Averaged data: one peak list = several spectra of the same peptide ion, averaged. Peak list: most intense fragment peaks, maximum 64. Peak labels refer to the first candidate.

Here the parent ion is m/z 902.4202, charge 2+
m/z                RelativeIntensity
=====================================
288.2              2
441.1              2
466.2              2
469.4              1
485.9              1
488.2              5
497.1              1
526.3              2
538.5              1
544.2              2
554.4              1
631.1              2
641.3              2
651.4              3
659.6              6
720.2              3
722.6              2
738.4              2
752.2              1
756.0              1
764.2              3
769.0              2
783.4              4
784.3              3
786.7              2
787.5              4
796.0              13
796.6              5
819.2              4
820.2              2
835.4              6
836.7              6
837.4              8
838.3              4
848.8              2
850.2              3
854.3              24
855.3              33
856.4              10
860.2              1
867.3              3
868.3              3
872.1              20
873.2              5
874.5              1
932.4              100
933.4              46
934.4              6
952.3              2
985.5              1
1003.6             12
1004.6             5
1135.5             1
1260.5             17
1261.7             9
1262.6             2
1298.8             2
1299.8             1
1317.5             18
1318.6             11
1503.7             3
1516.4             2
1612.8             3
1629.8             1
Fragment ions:
932.4 y8
933.4 y8+i
855.3 b9-NH3
854.3 b9-H2O
872.1 b9
1317.5 y12
1260.5 y11
796.0 y15²⁺
1003.6 y9
1318.6 y12+i
856.4 b9-NH3+i
1261.7 y11+i
835.4 y7
488.2 y4
1004.6 y9+i
873.2 b9+i
1503.7 y14
651.4 y5
720.2 y6-H2O
952.3 b10-NH3
738.4 y6
544.2 b6
641.3 b7
288.2 y2
Best match: VNSGEGPC(+57.02)APPSYAELR
Estimated confidence: 0.99
Calculated mass: 1802.8257 Da | Taxon: Schizosaccharomyces pombe

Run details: Source species: Schizosaccharomyces pombe. Fragmentation method: CID. Fragment masses are of low resolution, good to about 0.5 m/z.